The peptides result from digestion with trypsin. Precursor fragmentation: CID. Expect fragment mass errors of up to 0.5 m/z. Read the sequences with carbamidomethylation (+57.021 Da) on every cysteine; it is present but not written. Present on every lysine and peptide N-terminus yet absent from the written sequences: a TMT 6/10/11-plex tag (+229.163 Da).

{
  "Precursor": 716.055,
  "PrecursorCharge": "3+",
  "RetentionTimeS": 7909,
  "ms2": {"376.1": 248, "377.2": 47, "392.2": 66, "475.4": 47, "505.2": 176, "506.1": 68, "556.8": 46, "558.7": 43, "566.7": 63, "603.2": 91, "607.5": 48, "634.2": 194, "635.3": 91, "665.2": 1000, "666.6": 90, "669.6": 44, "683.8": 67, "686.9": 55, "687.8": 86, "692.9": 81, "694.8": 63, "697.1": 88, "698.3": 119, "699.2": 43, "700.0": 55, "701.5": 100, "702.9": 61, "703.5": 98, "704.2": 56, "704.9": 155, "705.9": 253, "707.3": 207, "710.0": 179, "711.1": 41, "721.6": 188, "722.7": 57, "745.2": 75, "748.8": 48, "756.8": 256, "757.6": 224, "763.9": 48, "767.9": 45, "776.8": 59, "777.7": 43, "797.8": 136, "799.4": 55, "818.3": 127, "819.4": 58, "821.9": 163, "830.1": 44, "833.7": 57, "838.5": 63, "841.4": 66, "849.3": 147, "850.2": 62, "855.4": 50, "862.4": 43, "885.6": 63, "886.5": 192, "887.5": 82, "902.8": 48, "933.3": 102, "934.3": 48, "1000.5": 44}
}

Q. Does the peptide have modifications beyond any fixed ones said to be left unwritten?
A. Yes. Mods: oxidation on M6.

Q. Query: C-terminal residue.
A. The residue is lysine (K).

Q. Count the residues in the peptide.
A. The peptide has 16 residues.

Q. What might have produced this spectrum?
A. AAGEVM[+15.9949]EPANLLAEEK (0.90)

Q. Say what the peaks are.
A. 376.1 -> y1 | 377.2 -> y1 iso1 | 505.2 -> y2 | 506.1 -> y2 iso1 | 558.7 -> y8²⁺ | 634.2 -> y3 | 635.3 -> y3 iso1 | 665.2 -> b11²⁺ | 710.0 -> parent-H2O³⁺ | 721.6 -> b12²⁺ | 745.2 -> y11²⁺ | 756.8 -> b13²⁺ | 818.3 -> y5 | 819.4 -> y5 iso1 | 933.3 -> b7 | 934.3 -> b7 iso1